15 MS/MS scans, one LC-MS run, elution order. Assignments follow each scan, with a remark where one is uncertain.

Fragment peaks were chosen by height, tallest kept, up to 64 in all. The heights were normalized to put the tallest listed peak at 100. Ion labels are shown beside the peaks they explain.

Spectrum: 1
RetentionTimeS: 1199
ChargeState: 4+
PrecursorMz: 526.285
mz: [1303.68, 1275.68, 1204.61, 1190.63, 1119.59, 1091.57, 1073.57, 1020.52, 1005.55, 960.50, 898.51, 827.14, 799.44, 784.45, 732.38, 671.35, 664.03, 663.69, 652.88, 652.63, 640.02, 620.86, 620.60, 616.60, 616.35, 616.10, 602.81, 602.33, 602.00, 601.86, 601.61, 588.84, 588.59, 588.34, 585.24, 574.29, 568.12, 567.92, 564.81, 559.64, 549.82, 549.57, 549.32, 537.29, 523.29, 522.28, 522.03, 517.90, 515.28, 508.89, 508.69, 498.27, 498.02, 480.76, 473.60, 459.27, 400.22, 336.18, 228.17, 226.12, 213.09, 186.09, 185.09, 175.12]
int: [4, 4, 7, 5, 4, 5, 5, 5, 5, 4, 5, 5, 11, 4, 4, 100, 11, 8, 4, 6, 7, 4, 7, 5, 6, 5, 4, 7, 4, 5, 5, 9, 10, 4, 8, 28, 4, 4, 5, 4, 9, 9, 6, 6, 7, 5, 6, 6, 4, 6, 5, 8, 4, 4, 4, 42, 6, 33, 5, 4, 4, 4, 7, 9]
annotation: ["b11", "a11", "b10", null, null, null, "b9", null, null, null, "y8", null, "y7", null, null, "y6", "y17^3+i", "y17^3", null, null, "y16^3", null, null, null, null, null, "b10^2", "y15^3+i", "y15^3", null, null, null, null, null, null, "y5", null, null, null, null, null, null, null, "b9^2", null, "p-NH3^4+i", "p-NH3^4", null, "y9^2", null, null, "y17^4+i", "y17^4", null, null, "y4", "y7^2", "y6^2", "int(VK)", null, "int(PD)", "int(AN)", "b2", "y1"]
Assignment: (+42.01)-AANKERTFIMVKPDGVQR (confidence 70%)

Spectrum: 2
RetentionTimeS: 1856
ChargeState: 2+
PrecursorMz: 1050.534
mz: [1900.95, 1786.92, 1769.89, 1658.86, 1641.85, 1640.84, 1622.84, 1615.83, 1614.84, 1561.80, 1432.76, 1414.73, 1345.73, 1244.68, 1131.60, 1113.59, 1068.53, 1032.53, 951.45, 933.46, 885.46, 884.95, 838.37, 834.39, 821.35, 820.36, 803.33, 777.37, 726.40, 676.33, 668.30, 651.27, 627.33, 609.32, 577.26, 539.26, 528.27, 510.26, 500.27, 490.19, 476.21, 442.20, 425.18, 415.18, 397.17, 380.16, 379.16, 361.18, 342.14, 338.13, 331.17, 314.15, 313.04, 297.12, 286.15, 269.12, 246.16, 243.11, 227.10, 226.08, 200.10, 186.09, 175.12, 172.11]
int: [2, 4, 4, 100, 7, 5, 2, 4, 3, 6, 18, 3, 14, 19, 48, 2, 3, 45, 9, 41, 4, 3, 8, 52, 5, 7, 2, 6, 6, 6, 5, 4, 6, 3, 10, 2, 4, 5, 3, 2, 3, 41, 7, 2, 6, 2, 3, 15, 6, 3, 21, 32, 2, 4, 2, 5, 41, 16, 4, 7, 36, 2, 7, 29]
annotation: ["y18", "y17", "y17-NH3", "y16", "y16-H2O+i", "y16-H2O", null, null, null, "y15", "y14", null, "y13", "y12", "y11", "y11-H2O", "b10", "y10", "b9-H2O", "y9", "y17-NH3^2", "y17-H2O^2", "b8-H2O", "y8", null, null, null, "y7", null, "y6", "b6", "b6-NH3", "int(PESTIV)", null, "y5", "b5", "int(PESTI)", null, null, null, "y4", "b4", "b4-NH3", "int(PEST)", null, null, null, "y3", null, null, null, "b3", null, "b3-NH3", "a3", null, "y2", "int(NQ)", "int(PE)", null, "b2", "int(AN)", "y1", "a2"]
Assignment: (+57.02)-AANQPESTIVVVGTVTDDAR (confidence 70%)

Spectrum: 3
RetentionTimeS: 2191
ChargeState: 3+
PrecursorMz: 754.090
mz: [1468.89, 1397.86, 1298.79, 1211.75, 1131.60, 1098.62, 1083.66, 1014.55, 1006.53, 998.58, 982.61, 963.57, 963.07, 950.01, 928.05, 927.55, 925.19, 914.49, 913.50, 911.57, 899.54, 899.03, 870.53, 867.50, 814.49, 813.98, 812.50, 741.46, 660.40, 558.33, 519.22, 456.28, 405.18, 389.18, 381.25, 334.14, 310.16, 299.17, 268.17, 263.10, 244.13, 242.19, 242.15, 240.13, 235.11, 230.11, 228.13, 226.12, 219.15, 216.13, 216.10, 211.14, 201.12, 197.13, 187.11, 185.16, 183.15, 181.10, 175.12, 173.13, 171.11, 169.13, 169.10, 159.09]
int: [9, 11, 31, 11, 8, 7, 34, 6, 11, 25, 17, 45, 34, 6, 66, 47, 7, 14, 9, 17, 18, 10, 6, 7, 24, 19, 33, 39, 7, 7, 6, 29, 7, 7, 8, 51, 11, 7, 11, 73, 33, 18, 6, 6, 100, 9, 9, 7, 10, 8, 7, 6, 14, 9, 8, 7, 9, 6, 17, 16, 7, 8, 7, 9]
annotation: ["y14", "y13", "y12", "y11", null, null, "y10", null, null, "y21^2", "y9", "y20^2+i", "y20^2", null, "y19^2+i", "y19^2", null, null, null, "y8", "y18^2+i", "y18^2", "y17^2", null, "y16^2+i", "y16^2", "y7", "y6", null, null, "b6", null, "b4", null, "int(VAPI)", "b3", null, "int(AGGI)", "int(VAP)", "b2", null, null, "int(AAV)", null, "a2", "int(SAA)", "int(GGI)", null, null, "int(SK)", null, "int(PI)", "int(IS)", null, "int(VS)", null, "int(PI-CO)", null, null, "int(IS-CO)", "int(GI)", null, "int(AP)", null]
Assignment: DFAAGGISAAVSKTAVAPIERVK at M+2 (confidence 99%)
Molecular formula: C100H168N28O31
Theoretical neutral mass: 2257.2430 Da
Intensity explained: 76%
Source protein: ADP,ATP carrier protein (sesB, Q26365)
Location: 26-48

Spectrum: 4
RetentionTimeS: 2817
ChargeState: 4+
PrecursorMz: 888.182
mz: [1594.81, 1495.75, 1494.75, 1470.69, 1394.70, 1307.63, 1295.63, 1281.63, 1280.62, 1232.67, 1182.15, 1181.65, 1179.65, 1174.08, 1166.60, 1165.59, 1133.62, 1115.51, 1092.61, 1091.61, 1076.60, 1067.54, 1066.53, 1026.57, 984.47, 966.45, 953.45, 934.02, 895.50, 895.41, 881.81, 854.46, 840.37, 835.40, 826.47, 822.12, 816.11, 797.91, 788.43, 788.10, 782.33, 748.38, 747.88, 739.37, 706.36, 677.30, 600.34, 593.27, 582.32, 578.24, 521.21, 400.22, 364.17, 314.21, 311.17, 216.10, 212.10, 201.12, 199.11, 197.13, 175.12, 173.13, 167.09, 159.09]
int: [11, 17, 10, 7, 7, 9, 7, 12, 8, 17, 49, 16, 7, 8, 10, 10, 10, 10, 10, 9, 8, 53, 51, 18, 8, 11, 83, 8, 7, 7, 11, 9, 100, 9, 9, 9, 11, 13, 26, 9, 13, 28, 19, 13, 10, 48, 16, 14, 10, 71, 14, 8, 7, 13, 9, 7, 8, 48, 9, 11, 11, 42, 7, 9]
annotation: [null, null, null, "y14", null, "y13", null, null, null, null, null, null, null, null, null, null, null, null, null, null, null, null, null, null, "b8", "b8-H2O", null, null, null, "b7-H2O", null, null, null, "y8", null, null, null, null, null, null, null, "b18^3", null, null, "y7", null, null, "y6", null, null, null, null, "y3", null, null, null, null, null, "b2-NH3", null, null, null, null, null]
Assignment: KSEIEYYAM(+15.99)LAK(+42.05)TEVQHYSGTNIELGTAC(+57.02)GK (confidence 35%)

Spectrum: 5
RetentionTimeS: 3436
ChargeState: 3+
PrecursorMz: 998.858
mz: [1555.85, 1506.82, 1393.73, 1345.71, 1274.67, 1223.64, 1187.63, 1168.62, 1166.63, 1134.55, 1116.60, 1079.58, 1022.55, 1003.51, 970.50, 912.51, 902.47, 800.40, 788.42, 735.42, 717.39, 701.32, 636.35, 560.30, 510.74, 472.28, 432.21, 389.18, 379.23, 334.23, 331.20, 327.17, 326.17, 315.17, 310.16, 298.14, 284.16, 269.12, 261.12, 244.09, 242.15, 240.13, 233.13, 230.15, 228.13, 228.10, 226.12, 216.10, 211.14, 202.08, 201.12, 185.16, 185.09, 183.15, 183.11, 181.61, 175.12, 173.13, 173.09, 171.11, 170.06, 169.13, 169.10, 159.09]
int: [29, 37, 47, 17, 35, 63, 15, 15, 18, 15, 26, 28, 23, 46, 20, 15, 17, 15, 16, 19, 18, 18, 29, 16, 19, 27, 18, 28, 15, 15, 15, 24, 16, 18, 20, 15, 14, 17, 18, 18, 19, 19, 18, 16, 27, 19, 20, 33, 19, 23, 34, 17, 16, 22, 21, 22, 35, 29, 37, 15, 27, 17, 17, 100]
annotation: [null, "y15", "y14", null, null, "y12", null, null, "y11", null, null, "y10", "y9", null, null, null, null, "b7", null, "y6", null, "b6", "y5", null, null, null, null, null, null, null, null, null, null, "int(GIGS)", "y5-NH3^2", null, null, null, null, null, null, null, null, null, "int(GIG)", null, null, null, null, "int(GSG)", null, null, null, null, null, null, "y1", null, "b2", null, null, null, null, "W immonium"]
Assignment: TAVDQWVTEDTKILGIGSGSTVVYAVQR at M+1 (confidence 90%)
Molecular formula: C132H213N35O44
Theoretical neutral mass: 2992.5506 Da
Intensity explained: 37%

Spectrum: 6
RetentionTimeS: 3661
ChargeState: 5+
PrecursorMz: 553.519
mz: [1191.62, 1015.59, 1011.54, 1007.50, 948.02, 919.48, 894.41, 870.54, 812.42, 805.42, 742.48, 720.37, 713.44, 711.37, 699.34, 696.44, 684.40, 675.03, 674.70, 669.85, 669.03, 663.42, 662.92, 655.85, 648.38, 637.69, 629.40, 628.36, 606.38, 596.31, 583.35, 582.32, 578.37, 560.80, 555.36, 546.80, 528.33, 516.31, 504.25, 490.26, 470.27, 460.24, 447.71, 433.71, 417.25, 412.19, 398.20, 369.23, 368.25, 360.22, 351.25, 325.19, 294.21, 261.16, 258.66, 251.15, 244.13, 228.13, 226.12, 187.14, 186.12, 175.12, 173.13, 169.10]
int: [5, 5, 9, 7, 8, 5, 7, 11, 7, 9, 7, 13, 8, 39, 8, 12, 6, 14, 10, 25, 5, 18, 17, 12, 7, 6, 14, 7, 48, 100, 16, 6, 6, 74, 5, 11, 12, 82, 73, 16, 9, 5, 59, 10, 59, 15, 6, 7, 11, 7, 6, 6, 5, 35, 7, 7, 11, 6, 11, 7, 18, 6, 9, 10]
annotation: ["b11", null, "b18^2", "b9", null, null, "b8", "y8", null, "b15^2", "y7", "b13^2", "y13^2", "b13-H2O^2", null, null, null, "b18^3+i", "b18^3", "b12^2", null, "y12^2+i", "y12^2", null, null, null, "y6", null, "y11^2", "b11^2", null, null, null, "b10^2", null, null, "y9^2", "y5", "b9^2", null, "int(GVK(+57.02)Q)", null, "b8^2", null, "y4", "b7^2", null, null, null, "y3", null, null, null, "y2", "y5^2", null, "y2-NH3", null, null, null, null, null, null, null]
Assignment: NGQTREHALLAFTLGVK(+57.02)QLIVGVNK (confidence 75%)

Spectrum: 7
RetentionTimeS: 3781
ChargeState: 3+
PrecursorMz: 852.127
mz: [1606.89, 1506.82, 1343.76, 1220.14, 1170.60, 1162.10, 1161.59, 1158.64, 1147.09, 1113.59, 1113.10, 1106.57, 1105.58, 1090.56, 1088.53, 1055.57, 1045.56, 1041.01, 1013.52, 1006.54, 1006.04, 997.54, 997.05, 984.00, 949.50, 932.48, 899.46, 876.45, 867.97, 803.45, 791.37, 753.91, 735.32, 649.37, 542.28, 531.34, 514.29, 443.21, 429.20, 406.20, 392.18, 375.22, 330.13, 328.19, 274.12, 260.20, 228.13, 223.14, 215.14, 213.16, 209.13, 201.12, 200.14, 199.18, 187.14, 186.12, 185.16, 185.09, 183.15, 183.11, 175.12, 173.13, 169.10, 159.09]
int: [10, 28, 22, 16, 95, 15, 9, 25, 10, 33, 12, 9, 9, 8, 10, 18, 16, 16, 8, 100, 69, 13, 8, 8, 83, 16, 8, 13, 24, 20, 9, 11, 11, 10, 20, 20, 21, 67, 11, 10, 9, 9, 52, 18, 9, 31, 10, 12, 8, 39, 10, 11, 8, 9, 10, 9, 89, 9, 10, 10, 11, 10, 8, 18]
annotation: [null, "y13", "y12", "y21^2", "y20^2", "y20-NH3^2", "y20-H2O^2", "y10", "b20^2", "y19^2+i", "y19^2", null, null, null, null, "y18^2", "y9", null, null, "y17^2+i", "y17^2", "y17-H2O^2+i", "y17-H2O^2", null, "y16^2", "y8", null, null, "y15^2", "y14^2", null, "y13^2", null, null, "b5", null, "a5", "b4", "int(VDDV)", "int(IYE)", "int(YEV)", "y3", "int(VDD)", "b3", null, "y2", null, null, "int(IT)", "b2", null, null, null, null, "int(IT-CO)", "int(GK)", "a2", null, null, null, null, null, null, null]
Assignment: LVDDVIYEVYGKLITRQGDDIK at M+2 (confidence 99%)
Molecular formula: C115H186N28O37
Theoretical neutral mass: 2551.3534 Da
Intensity explained: 78%

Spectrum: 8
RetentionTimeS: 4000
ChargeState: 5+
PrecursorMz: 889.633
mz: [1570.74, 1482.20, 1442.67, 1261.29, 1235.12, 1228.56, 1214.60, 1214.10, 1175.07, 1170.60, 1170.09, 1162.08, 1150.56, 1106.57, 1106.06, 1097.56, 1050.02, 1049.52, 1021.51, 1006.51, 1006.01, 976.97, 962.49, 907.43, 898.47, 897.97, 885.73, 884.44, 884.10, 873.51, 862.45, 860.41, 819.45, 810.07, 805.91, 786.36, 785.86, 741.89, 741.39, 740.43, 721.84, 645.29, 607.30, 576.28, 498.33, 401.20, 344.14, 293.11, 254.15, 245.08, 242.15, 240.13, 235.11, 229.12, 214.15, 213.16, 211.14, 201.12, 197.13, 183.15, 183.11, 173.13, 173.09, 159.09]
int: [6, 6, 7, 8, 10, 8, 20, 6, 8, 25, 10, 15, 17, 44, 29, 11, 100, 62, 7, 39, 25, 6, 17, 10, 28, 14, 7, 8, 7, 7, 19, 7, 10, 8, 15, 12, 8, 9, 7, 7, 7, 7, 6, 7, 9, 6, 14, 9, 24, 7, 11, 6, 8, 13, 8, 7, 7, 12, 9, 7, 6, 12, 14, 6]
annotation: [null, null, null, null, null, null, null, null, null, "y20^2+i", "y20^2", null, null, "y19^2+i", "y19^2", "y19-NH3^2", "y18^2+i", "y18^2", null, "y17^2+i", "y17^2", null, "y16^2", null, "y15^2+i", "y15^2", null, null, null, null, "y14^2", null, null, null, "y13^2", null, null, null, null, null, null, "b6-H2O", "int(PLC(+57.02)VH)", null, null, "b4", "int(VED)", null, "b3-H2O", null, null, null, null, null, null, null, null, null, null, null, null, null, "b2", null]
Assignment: ATVEDFPLC(+57.02)VHLVSDEYEQLSSEALEAGRIC(+57.02)C(+57.02)NKYLVK at M+1 (confidence 90%)
Molecular formula: C193H304N50O64S3
Theoretical neutral mass: 4442.1233 Da
Intensity explained: 57%
Source protein: Large ribosomal subunit protein uL16 (RpL10, O61231)
Location: 41-78

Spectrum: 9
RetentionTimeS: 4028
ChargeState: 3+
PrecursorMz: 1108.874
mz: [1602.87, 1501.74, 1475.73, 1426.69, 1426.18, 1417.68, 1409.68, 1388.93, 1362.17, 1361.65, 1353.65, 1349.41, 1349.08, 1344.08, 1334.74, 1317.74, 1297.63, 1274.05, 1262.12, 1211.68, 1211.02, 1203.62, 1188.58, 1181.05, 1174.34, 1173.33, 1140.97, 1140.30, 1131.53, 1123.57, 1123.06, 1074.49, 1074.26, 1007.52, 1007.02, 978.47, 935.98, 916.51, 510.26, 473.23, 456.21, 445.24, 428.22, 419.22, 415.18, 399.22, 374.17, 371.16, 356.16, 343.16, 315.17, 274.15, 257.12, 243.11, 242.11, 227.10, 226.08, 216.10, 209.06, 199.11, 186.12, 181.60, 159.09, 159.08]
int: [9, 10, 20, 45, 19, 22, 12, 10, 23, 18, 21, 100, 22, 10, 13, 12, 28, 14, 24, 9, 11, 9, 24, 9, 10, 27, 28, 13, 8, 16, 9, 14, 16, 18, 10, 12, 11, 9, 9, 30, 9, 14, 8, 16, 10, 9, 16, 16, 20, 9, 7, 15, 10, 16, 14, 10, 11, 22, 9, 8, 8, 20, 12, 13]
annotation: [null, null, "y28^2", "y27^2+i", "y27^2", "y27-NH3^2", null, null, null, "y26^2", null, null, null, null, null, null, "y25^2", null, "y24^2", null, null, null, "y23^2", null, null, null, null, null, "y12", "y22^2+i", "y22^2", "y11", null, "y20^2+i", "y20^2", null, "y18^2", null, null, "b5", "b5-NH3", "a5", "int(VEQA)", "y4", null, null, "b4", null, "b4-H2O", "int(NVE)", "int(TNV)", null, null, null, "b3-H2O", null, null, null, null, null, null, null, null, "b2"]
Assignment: SATNVEQAFMTMAAEIKNRVGPPSSATDNASK at M+1 (confidence 90%)
Molecular formula: C138H227N41O50S2
Theoretical neutral mass: 3322.5922 Da
Intensity explained: 43%
Source protein: FI01544p (Rab1, O18332)
Location: 157-188

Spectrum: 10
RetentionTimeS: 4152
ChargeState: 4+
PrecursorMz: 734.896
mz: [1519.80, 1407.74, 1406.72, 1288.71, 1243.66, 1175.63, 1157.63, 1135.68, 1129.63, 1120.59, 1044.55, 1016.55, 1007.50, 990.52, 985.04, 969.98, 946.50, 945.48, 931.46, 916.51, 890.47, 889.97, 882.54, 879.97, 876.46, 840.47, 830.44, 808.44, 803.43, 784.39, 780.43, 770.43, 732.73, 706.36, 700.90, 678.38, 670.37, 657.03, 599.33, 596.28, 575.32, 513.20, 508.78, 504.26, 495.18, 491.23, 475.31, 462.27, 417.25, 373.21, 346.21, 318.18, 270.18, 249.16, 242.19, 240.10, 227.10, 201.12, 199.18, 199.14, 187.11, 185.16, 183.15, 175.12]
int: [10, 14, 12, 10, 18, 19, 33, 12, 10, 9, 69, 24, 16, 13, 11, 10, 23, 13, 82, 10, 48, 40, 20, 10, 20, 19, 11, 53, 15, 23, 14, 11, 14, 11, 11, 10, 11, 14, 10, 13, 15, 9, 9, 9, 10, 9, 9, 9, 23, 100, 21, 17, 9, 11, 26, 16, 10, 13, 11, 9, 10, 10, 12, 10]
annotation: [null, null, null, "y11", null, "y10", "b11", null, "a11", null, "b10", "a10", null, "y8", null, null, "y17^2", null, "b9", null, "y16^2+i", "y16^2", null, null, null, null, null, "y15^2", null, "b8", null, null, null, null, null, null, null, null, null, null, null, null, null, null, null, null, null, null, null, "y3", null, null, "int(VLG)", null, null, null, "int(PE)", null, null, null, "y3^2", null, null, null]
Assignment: VDAVRGGEFILYGGNVLGKFEELVPEK at M+1 (confidence 90%)
Molecular formula: C135H211N33O40
Theoretical neutral mass: 2934.5491 Da
Intensity explained: 49%
Source protein: LD43819p (Dmel\CG1416, Q9V9Q4)
Location: 255-281

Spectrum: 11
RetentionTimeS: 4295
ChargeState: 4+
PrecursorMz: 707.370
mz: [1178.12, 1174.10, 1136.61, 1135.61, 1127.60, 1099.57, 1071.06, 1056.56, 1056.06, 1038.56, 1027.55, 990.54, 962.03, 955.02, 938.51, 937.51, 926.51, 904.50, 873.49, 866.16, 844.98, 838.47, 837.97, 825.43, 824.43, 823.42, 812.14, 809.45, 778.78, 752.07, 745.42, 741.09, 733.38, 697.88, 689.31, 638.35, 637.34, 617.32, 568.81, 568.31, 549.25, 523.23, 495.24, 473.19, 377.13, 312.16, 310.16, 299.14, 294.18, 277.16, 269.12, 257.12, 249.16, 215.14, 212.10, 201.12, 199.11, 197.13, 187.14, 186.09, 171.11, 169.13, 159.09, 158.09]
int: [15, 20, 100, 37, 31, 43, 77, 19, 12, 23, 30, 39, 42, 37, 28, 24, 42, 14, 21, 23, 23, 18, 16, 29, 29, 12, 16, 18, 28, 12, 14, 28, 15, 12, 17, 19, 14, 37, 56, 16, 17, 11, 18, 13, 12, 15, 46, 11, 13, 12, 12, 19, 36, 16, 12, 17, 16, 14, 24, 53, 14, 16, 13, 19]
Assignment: unidentified

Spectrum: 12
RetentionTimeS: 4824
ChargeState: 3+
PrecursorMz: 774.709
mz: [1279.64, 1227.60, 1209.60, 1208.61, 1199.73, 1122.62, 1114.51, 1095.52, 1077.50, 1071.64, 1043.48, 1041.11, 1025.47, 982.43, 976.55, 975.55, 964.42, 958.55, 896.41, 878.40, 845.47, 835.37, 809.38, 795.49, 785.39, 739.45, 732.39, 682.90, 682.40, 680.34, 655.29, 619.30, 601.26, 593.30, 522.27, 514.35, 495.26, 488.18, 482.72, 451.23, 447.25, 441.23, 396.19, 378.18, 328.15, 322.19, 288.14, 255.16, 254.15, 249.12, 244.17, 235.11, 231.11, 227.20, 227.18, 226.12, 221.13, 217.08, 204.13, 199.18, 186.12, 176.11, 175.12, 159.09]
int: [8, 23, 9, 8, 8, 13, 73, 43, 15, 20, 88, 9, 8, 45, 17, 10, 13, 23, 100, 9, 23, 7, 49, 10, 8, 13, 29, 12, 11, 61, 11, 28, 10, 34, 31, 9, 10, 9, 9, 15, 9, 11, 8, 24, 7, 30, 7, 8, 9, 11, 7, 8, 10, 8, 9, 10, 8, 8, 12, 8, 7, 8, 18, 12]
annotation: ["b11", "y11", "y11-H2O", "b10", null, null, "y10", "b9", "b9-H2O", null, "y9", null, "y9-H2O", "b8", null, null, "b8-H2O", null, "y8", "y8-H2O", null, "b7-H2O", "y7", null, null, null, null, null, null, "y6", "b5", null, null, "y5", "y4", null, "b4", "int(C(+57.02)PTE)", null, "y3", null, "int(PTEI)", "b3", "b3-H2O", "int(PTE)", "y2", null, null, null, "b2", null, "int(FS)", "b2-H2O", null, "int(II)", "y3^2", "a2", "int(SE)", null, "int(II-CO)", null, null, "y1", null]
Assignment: FTFVC(+57.02)PTEIIAFSESAAEFR (confidence 99%)
Molecular formula: C107H156N24O32S
Theoretical neutral mass: 2321.1038 Da
Intensity explained: 70%

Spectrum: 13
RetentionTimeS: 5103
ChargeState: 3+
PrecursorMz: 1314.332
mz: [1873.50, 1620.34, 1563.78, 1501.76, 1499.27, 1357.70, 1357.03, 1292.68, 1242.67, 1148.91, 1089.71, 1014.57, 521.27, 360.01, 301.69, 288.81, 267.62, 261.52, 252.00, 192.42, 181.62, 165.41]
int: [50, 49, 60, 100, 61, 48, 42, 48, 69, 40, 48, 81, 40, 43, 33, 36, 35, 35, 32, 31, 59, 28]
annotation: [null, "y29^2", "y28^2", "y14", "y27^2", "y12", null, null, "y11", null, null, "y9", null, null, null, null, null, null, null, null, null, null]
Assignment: QVAGSMKLELAQ(+0.98)YREVAAFAQFGSDLDAATQQLLNR (confidence 30%); alternatively QVAGSMKLELAQYREVAAFAQ(+0.98)FGSDLDAATQQLLNR (confidence 20%)
The doubt is over which residue is modified.

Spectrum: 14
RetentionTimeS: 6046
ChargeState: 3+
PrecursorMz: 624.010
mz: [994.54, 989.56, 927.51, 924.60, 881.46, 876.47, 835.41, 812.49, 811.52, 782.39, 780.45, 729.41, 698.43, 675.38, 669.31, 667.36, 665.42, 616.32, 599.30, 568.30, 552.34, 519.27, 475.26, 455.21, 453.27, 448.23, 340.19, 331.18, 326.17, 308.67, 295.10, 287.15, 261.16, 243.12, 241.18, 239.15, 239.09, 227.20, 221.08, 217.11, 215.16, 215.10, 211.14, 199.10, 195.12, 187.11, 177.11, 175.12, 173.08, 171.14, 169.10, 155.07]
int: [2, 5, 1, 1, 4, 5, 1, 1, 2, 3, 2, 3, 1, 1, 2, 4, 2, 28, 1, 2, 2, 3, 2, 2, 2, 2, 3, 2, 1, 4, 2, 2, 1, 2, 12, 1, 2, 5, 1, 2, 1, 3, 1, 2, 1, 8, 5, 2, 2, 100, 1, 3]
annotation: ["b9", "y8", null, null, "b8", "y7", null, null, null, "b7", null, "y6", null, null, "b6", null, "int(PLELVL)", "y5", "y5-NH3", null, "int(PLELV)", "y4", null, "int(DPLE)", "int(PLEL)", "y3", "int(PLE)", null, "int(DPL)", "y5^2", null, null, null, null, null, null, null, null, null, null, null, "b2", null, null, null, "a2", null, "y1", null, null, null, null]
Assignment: DVDPLELVLFLPALC(+57.02)R (confidence 99%)
Molecular formula: C86H140N20O24S
Theoretical neutral mass: 1869.0070 Da
Intensity explained: 34%
Source protein: Large ribosomal subunit protein eL8 (RpL7A, P46223)
Location: 165-180

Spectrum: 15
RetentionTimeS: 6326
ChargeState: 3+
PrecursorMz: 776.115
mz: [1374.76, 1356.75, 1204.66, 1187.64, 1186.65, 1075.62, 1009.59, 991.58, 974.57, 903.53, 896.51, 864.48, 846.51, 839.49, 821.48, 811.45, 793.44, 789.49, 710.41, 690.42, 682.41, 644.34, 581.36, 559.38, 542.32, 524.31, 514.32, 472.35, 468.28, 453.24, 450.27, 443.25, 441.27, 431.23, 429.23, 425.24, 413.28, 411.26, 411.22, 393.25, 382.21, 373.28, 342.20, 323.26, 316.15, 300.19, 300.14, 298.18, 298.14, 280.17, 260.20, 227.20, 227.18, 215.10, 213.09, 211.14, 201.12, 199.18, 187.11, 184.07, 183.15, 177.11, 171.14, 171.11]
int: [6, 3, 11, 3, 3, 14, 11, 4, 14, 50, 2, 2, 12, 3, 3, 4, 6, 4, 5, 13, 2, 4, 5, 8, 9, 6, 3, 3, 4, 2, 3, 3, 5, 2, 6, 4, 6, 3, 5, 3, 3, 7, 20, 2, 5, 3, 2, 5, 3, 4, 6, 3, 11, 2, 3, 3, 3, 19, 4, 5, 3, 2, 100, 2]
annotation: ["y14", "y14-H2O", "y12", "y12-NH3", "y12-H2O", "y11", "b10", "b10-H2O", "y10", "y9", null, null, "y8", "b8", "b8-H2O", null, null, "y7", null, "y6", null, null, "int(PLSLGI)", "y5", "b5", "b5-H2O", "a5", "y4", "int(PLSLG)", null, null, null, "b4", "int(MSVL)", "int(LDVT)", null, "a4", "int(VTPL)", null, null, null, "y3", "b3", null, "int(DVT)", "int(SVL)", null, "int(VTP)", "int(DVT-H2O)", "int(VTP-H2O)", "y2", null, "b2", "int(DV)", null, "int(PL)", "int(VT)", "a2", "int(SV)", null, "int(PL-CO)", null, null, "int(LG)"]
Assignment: LLDVTPLSLGIETAGGVMSVLIK (confidence 99%)
Molecular formula: C105H184N24O32S
Theoretical neutral mass: 2325.3229 Da
Intensity explained: 66%
Source protein: Heat shock 70 kDa protein cognate 4 (Hsc70-4, P11147)
Location: 393-415

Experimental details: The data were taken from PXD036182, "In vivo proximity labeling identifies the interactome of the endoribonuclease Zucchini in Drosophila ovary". Species sampled: Drosophila melanogaster. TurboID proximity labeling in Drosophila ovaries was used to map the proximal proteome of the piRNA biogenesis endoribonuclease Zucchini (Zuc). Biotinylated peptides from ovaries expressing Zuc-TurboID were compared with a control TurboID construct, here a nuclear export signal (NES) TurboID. Ovaries lysed in SDS, acetone precipitated, urea denatured, reduced, alkylated, trypsin digested; biotinylated peptides enriched on streptavidin beads and eluted with acetonitrile/TFA; label-free LC-MS/MS on Orbitrap Eclipse. Conditions of this sample: material: ovary; genotype: transgenic Zucchini-TurboID; treatment: bait: Zucchini-TurboID; extract: streptavidin-enriched biotinylated peptides. The protein sample was treated with trypsin for digestion. Spectra were recorded on Orbitrap Eclipse using HCD fragmentation.